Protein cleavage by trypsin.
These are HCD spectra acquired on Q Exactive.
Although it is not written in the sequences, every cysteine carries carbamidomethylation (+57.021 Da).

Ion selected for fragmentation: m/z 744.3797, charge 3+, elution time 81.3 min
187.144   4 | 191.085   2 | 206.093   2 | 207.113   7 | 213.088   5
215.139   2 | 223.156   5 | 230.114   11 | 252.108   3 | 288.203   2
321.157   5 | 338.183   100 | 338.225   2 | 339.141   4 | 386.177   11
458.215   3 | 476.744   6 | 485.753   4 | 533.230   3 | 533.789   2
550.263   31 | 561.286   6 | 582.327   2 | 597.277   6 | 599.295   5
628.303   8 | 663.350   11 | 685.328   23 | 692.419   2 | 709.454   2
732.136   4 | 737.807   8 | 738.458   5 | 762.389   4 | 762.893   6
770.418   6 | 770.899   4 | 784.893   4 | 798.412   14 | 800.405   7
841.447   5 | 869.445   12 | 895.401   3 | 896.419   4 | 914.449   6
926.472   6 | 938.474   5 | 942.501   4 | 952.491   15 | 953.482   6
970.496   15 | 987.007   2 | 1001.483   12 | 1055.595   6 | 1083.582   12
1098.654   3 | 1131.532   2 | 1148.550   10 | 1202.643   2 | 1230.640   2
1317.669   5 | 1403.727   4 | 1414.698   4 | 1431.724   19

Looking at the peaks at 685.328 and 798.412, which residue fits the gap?
The gap is 113.084, which matches leucine or isoleucine (L/I), residue mass 113.084.

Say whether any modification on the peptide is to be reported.
No, there is none to report.

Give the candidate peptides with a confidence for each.
* RNDIEGLATLFSNHIPDYR, 99%

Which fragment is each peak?
internal-TL-CO (187.144), internal-PD (213.088), internal-TL (215.139), internal-NH (252.108), y(2)-NH3 (321.157), y(2) (338.183), internal-SNH (339.141), b(3) (386.177), b(9)-H2O++ (476.744), b(9)++ (485.753), y(4) (550.263), b(5) (628.303), y(5) (663.350), b(6) (685.328), a(7) (770.418), b(14)++ (784.893), b(7) (798.412), y(6) (800.405), b(8) (869.445), y(7) (914.449), b(17)-H2O++ (938.474), a(9) (942.501), b(9)-H2O (952.491), b(9) (970.496), y(8) (1001.483), b(10) (1083.582), y(9)-NH3 (1131.532), y(9) (1148.550), b(11) (1230.640), a(13) (1403.727), b(13)-NH3 (1414.698), b(13) (1431.724)

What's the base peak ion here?
The ion at m/z 338.183 is y(2), corresponding to the last 2 residues (YR), charge 1+.

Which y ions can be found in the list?
y2, y4, y5, y6, y7, y8 and y9.

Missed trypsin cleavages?
Cleavage did not occur after R1; the total is 1.